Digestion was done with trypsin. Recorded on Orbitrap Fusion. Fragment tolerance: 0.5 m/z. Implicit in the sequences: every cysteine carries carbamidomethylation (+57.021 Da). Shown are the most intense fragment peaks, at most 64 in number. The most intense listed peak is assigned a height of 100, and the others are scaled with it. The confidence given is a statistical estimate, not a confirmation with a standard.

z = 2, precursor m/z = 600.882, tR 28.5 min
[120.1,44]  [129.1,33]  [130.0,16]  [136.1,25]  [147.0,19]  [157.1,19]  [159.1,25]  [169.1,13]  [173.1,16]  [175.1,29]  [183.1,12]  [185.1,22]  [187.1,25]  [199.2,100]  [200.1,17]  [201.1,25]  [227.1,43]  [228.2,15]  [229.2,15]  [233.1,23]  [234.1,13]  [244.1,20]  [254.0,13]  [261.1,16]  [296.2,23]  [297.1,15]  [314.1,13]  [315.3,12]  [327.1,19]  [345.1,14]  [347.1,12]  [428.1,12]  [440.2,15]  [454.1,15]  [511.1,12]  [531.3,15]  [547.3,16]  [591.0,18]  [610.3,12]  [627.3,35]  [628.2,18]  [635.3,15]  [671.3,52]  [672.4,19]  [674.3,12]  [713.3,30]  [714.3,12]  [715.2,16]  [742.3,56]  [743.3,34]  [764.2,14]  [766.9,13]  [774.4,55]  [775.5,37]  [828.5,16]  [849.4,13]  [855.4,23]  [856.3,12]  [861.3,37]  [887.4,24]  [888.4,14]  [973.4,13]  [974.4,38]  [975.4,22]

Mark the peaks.
147.0 y1
347.1 y3
547.3 y5
774.4 y7
861.3 y8
974.4 y9
227.1 b2
129.1 y1-H2O
199.2 a2
975.4 y9 isotope

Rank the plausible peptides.
#1 LLLSNLTVLSK (confidence 99%)

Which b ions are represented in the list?
b2.

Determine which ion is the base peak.
mz=199.2; ion=a2; description=the first 2 residues (LL), charge 1+, minus CO